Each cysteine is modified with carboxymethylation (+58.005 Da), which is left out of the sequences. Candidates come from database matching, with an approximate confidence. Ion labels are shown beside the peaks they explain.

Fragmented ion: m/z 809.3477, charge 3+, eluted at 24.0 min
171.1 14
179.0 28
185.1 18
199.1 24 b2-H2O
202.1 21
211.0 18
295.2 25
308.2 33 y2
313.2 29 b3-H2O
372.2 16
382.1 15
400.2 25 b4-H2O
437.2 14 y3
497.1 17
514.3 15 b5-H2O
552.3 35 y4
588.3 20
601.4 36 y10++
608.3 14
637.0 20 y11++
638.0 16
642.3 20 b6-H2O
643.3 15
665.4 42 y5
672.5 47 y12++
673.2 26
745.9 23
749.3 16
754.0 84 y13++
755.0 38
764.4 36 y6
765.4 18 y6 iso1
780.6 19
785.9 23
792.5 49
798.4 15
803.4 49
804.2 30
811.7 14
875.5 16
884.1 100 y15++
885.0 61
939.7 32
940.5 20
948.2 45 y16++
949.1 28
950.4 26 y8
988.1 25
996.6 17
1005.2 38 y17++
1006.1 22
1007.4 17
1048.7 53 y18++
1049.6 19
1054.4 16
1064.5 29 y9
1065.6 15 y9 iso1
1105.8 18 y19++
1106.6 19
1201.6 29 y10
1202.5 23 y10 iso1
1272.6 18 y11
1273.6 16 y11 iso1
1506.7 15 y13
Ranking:
1) ESNSNQCVYAAHNSVVIDECK (confidence 0.99)
Calculated mass: 2425.0162 Da
Error: +2.1 ppm
Matched intensity: 52%
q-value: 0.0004
Stretches of unproven order: E1-S2, C7-V8, S14-V15, C20-K21

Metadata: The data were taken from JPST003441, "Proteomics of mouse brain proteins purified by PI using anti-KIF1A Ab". The sample was obtained from Mus musculus. Sample conditions: material: brain; treatment: pull-down with anti-KIF1A antibody. The sample was digested using trypsin. For these measurements the instrument was Orbitrap Fusion Lumos and fragmentation was done by HCD. Expect fragment mass errors of up to 0.5 m/z.